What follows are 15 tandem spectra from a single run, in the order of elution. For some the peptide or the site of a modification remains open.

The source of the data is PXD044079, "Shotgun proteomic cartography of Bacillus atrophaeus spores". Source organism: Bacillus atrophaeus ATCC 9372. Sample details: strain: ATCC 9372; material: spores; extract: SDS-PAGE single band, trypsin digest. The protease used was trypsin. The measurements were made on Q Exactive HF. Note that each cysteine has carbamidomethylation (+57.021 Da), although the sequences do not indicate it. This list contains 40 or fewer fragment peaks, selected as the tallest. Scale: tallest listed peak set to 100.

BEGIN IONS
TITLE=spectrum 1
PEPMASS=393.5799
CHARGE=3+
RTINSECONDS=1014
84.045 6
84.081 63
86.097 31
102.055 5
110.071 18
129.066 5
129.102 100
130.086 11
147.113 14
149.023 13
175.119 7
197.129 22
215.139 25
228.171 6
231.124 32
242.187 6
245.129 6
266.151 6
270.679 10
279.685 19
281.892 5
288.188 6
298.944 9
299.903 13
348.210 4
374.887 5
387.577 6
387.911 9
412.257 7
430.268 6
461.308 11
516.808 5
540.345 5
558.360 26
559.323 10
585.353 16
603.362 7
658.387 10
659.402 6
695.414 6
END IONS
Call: EILKHPSVKK [0.99]
Species: Bacillus atrophaeus
Observed mass: 1177.718 Da
Fragment annotation:
y1-H2O: 129.102
immonium K-NH3: 84.081
immonium L/I: 86.097
y5: 558.360
a2: 215.139
y5²⁺: 279.685
immonium H: 110.071
y1: 147.113
y1-NH3: 130.086
y4: 461.308
y5-H2O²⁺: 270.679
prec-NH3³⁺: 387.911
b5-H2O: 603.362
y7²⁺: 412.257
immonium E-H2O: 84.045
y6: 695.414
prec-H2O³⁺: 387.577
a1: 102.055
y5-H2O: 540.345
b9²⁺: 516.808
y6²⁺: 348.210

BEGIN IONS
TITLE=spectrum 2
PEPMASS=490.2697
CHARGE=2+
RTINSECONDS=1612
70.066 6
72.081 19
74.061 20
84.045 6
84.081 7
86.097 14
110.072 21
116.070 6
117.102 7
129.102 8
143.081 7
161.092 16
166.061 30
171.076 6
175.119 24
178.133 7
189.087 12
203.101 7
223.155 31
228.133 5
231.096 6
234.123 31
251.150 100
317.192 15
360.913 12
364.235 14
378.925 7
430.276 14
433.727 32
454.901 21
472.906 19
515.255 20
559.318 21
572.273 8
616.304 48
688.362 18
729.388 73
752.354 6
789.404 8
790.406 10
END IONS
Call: LHITPNER [0.99]
Species: Bacillus atrophaeus
Observed mass: 978.525 Da
Fragment annotation:
b2: 251.150
y6: 729.388
y5: 616.304
y7²⁺: 433.727
a2: 223.155
y1: 175.119
immonium H: 110.072
immonium T: 74.061
y4: 515.255
immonium L/I: 86.097
b3: 364.235
immonium P: 70.066
immonium E-H2O: 84.045
Likely interfering peptide: TSTEEIAAR, 2+, precursor 489.25. Ions: b2 189.087, y3 317.192, y4 430.276, y5 559.318, y6 688.362, y7 789.404

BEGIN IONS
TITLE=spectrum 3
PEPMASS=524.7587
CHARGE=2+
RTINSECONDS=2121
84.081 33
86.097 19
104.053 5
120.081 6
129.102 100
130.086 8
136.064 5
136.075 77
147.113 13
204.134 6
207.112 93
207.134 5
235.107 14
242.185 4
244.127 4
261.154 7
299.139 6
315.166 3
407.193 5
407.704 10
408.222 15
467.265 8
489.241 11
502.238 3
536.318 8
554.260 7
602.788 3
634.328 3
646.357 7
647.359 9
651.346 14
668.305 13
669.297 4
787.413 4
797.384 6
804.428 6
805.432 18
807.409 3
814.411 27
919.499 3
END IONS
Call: AYYDKFNK [0.99]
Species: Bacillus atrophaeus
Observed mass: 1047.503 Da
Fragment annotation:
y1-H2O: 129.102
a2: 207.112
immonium Y: 136.075
immonium K-NH3: 84.081
y6: 814.411
y3: 408.222
b2: 235.107
y5: 651.346
y1: 147.113
y7²⁺: 489.241
y6²⁺: 407.704
y4: 536.318
y1-NH3: 130.086
int. YDKF: 554.260
y2: 261.154
y6-NH3: 797.384
immonium F: 120.081
int. YDK: 407.193
y2-NH3: 244.127
y5-NH3: 634.328

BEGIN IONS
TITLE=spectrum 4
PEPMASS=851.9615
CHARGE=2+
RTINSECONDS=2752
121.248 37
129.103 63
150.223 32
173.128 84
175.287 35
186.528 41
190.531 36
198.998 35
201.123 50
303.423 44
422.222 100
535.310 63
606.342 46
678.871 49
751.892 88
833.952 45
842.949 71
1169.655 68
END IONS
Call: TVFGEHANKLAISSTK [0.90]
Species: Bacillus atrophaeus
Observed mass: 1701.908 Da
Fragment annotation:
y4: 422.222
y14²⁺: 751.892
a2: 173.128
prec-H2O²⁺: 842.949
y11: 1169.655
y1-H2O: 129.103
y5: 535.310
b2: 201.123
y6: 606.342

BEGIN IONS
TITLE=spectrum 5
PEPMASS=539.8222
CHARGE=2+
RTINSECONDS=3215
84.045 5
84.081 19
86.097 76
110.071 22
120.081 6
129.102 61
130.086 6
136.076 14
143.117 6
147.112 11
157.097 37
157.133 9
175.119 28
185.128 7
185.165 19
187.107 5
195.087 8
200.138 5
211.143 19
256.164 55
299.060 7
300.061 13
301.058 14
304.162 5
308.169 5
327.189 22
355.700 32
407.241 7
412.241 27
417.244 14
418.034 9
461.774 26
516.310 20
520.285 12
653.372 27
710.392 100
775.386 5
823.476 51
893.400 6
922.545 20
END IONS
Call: GVVIGHVLER [0.99]
Species: Bacillus atrophaeus
Observed mass: 1077.630 Da
Fragment annotation:
y6: 710.392
immonium L/I: 86.097
a2: 129.102
b3: 256.164
y7: 823.476
b2: 157.097
y6²⁺: 355.700
y1: 175.119
y7²⁺: 412.241
y5: 653.372
y8²⁺: 461.774
immonium H: 110.071
y5²⁺: 327.189
y4: 516.310
y8: 922.545
y3: 417.244
int. GH: 195.087
int. VIGH: 407.241
int. IGH: 308.169
immonium E-H2O: 84.045
y2: 304.162

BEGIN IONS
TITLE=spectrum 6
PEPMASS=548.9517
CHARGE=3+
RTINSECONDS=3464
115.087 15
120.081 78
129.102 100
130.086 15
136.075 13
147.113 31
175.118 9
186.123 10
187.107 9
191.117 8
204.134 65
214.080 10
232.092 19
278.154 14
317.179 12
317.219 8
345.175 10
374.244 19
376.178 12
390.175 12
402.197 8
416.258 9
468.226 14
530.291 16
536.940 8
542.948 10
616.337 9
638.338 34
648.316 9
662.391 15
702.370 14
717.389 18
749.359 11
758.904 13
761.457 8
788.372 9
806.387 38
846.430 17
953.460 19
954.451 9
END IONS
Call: EWKTDHSVSVVVMK [0.90]
Species: Bacillus atrophaeus
Observed mass: 1643.833 Da
Fragment annotation:
y1-H2O: 129.102
y1: 147.113
y1-NH3: 130.086
y6: 662.391
y2: 278.154
b6-H2O²⁺: 390.175
prec-H2O³⁺: 542.948
y7: 761.457

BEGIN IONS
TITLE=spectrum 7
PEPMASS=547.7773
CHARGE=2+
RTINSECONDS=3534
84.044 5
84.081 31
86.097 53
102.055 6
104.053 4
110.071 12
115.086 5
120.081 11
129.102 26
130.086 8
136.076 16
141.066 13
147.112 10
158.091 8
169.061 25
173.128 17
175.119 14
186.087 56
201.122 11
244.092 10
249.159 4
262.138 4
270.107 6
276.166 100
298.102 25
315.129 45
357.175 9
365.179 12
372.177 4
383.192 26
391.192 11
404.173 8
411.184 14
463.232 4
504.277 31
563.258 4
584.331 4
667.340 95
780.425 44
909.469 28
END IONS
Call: ANELYIDTR [0.99]
Species: Bacillus atrophaeus
Observed mass: 1093.540 Da
Fragment annotation:
y2: 276.166
y5: 667.340
b2: 186.087
immonium L/I: 86.097
b3: 315.129
y6: 780.425
y4: 504.277
y7: 909.469
b3-NH3: 298.102
b2-NH3: 169.061
immonium Y: 136.076
y1: 175.119
b4-NH3: 411.184
y3: 391.192
int. NE: 244.092
int. NEL: 357.175
a2: 158.091
immonium E: 102.055
immonium E-H2O: 84.044

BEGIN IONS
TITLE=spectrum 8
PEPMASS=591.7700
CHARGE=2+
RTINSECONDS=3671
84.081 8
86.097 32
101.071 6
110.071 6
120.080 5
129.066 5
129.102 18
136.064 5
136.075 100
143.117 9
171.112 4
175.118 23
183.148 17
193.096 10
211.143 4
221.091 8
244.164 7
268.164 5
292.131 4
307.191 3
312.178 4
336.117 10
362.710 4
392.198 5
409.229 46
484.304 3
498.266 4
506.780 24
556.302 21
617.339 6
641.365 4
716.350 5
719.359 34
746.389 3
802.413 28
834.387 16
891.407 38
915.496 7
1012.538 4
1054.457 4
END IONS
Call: AGYGDYFPHR [0.99]
Species: Bacillus atrophaeus
Observed mass: 1181.525 Da
Fragment annotation:
immonium Y: 136.075
y3: 409.229
y7: 891.407
y5: 719.359
y1: 175.118
y4: 556.302
y6: 834.387
int. YGD: 336.117
int. GY-CO: 193.096
int. GY: 221.091
a2: 101.071
immonium H: 110.071
immonium F: 120.080
b2: 129.066
y3-NH3: 392.198
b3: 292.131
y2: 312.178

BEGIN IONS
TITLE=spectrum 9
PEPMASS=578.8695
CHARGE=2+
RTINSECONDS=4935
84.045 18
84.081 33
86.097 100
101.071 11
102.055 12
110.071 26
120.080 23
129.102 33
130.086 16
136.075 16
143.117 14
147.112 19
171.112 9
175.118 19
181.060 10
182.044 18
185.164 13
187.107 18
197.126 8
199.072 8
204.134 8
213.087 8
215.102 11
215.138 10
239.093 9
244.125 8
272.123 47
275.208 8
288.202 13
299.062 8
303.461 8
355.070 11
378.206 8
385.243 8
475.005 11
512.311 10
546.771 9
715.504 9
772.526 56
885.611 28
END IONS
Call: GDVLGTLILKK [0.99]
Species: Bacillus atrophaeus
Observed mass: 1155.724 Da
Fragment annotation:
immonium L/I: 86.097
y7: 772.526
b3: 272.123
y1-H2O: 129.102
immonium K-NH3: 84.081
y8: 885.611
y1: 147.112
int. DV-CO: 187.107
y1-NH3: 130.086
int. LG-CO: 143.117
int. DV: 215.102
int. TL: 215.138
int. LG: 171.112
y6: 715.504
a3: 244.125
y2: 275.208
int. LGTL: 385.243
int. TL-H2O: 197.126

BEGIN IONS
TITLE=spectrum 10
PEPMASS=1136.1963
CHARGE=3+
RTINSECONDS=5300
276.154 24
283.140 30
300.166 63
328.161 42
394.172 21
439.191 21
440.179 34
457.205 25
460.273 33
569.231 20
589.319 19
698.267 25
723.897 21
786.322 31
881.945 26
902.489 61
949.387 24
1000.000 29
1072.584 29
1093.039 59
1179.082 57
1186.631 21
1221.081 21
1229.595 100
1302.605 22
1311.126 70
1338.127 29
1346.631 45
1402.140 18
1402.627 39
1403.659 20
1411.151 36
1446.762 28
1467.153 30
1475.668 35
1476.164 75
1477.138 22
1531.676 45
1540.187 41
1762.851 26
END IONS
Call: GGNVEEEAYTGDGEHVNSDFLNGLGKQEAIEK [0.99]
Species: Bacillus atrophaeus
Observed mass: 3405.567 Da
Fragment annotation:
y23²⁺: 1229.595
y27²⁺ M+1: 1476.164
y24²⁺: 1311.126
a4: 300.166
y8: 902.489
y20²⁺: 1093.039
y22²⁺: 1179.082
y25²⁺: 1346.631
y28-NH3²⁺: 1531.676
b4: 328.161
y28²⁺: 1540.187
y26-NH3²⁺: 1402.627
y26²⁺: 1411.151
y27²⁺: 1475.668
b5-NH3: 440.179
y4: 460.273
b8: 786.322
y27-NH3²⁺: 1467.153
y10: 1072.584
y18²⁺: 1000.000
y25-NH3²⁺: 1338.127
y13: 1446.762
y16²⁺: 881.945
b7-NH3: 698.267
b5: 457.205
y2: 276.154
b9: 949.387
y24-NH3²⁺: 1302.605
y11: 1186.631
y23-NH3²⁺: 1221.081
y13²⁺: 723.897
b5-H2O: 439.191
b6-NH3: 569.231
y5: 589.319
y26-H2O²⁺: 1402.140

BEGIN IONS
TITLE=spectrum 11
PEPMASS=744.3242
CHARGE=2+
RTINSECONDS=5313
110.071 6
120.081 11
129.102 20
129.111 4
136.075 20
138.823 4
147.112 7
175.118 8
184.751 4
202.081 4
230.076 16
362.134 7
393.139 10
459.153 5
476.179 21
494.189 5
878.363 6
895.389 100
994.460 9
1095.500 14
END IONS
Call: NDYTVPFVCGCR [0.90]
Species: Bacillus atrophaeus
Observed mass: 1486.634 Da
Fragment annotation:
y7: 895.389
b4-H2O: 476.179
immonium Y: 136.075
b2: 230.076
y9: 1095.500
immonium F: 120.081
b3: 393.139
y8: 994.460
y1: 175.118
y7-NH3: 878.363
b4: 494.189
a2: 202.081

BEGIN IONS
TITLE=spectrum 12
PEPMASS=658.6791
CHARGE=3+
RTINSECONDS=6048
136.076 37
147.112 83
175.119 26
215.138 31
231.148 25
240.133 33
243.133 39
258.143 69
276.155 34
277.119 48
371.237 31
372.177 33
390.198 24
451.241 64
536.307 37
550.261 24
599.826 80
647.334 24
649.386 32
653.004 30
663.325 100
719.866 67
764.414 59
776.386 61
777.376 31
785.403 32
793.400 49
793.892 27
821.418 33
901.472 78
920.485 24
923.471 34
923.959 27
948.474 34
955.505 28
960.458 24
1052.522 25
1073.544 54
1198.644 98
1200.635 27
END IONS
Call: KFELEEPSLHDIFIEK [0.99]
Species: Bacillus atrophaeus
Observed mass: 1973.015 Da
Fragment annotation:
b11²⁺: 663.325
y10: 1198.644
y1: 147.112
y10²⁺: 599.826
y7: 901.472
y2-H2O: 258.143
b12²⁺: 719.866
y7²⁺: 451.241
b6: 776.386
y6: 764.414
b9: 1073.544
b13²⁺: 793.400
int. FE: 277.119
int. EL: 243.133
y4: 536.307
y2: 276.155
y15²⁺: 923.471
int. ELE: 372.177
y13²⁺: 785.403
y5: 649.386
int. EL-CO: 215.138
prec-NH3³⁺: 653.004
b8: 960.458
int. PSLHD: 550.261
b5: 647.334
int. FEL: 390.198

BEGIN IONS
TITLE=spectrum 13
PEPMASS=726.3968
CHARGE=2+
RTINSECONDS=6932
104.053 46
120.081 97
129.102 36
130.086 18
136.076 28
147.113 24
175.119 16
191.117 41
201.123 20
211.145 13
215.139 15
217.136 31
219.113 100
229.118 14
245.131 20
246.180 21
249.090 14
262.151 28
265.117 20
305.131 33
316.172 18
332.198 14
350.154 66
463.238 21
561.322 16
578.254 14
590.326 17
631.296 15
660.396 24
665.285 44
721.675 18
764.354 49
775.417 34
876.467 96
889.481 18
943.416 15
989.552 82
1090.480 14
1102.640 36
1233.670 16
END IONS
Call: FAMLLTDVSDIVK [0.99]
Species: Bacillus atrophaeus
Observed mass: 1450.779 Da
Fragment annotation:
b2: 219.113
immonium F: 120.081
y8: 876.467
y9: 989.552
b3: 350.154
immonium M: 104.053
a2: 191.117
y10: 1102.640
y1-H2O: 129.102
y7: 775.417
int. ML-CO: 217.136
y6: 660.396
y1: 147.113
b4: 463.238
y2: 246.180
int. ML: 245.131
int. DI-CO: 201.123
y1-NH3: 130.086
y11: 1233.670
y5: 561.322
int. LT: 215.139
int. DI: 229.118

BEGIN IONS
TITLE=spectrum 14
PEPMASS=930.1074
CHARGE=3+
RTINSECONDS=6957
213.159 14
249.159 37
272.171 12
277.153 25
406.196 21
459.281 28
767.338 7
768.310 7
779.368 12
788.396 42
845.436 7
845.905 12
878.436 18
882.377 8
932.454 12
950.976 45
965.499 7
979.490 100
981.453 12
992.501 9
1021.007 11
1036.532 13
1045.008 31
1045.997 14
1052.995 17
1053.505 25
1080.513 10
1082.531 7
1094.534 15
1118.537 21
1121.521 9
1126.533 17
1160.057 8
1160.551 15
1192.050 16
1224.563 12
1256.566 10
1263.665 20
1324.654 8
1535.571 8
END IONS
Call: LYEM[Oxidation]FMGPLDASIAWSESGLDGARR [0.70]; alternatively LYEMFM[Oxidation]GPLDASIAWSESGLDGARR [0.20]
The peaks do not settle the modification site.
Species: Bacillus atrophaeus
Observed mass: 2787.300 Da
Fragment annotation for the leading candidate:
y19²⁺: 979.490
y18²⁺: 950.976
y15²⁺: 788.396
a2: 249.159
y20²⁺: 1045.008
y4: 459.281
b2: 277.153
b3: 406.196
y21²⁺: 1118.537
y22²⁺: 1192.050
y22-CH4SO²⁺ M+1: 1160.551
y16²⁺: 845.905
y23²⁺: 1256.566
y22-CH4SO²⁺: 1160.057
b6-CH4SO: 767.338

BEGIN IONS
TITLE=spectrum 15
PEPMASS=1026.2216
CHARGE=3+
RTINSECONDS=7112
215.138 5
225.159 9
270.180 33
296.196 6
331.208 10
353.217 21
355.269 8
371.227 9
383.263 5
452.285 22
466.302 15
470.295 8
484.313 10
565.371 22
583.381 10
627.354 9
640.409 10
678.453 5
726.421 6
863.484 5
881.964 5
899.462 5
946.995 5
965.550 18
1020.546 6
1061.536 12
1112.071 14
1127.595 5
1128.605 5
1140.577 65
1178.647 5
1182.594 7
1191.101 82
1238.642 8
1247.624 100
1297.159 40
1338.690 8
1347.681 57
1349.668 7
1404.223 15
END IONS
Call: IGVLTVLTGTTEEEIARDIAMHVAAVNPR [0.90]
Species: Bacillus atrophaeus
Observed mass: 3075.643 Da
Fragment annotation:
y23²⁺: 1247.624
y22²⁺: 1191.101
y21²⁺: 1140.577
y25²⁺: 1347.681
y24²⁺: 1297.159
b3: 270.180
b6-H2O: 565.371
b5-H2O: 466.302
y26²⁺: 1404.223
y20²⁺: 1112.071
y19²⁺: 1061.536
b6: 583.381
b5: 484.313
y6: 627.354
int. GVLT: 371.227
y23-H2O²⁺: 1238.642
y25-H2O²⁺: 1338.690
a4: 355.269
y22-NH3²⁺: 1182.594
y7: 726.421
prec-NH3³⁺: 1020.546
y8: 863.484
b4: 383.263
int. LT: 215.138
b7-H2O: 678.453
y11: 1178.647
y16²⁺: 881.964